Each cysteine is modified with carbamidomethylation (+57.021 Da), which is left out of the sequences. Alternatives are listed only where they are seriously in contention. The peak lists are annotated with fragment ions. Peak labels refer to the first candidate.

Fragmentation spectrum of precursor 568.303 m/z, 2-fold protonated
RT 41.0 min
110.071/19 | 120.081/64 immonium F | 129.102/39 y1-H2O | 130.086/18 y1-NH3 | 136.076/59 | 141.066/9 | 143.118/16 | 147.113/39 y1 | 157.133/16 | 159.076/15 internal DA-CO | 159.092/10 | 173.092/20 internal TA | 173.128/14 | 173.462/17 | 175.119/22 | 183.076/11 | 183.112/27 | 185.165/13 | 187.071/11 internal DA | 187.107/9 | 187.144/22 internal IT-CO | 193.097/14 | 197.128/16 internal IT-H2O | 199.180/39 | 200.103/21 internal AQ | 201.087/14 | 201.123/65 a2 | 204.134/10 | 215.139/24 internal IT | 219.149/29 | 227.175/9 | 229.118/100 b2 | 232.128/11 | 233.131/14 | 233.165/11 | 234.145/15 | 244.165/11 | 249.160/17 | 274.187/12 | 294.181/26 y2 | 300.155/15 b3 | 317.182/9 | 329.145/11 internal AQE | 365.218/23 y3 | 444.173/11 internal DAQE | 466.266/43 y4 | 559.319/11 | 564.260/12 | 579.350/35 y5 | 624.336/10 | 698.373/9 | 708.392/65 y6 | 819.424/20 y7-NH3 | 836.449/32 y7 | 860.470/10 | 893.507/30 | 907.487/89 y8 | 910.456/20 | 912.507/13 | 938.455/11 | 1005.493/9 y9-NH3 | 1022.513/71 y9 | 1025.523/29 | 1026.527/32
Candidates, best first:
1) IDAQEITAFK (0.99)
Bond coverage: 9 of 9
Precursor neutral mass: 1134.591 Da
Order not fixed by the main ion series: none

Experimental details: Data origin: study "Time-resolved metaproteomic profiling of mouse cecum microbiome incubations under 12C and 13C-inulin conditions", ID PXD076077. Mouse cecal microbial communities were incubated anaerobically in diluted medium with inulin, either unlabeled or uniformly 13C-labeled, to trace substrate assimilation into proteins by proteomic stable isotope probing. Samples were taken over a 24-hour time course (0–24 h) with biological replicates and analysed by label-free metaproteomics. Enzyme: trypsin. The measurements used Orbitrap Fusion as the mass spectrometer and HCD for fragmentation.